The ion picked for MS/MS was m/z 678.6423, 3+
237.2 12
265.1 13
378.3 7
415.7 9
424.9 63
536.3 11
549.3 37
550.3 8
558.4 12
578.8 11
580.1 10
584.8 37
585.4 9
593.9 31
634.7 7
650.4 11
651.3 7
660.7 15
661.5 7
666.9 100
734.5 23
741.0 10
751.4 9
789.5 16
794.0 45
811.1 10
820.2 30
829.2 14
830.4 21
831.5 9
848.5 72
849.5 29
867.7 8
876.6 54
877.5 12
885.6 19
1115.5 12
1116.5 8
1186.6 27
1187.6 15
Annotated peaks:
549.3 → y4
650.4 → y5 +T
751.4 → y6 +T
848.5 → y7 +P
424.9 → y7++
634.7 → y11++
829.2 → y15++
885.6 → y16++ +I
265.1 → b2 +TY
378.3 → b3 +I
536.3 → b5 +GT
1115.5 → b10
558.4 → b10++
1186.6 → b11 +A
593.9 → b11++
830.4 → y7-H2O
741.0 → y13-H2O++
876.6 → y16-H2O++
584.8 → b11-H2O++
734.5 → b14-H2O++
237.2 → a2
550.3 → y4 isotope
831.5 → y7-H2O isotope
849.5 → y7 isotope
1116.5 → b10 isotope
1187.6 → b11 isotope
Proposed sequence: TYIGTTESM[Oxidation]DAPTTPNYR
Confidence in the match: 0.99
PTMs: oxidation on M9; Molecular formula: C86H132N22O33S; Mass error: +0.1 ppm; Backbone bonds with an ion: 9 of 17; Order not shown by the fragments: T1-Y2, G4-T5, T6-E7, S8-D10, P15-R18

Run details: Sampled organism(s): Clostridioides difficile 050-P50-2011. Cleavage enzyme: trypsin. The instrument in this experiment was LTQ Orbitrap Elite; ions were fragmented by CID. Fragment tolerance: 0.5 m/z.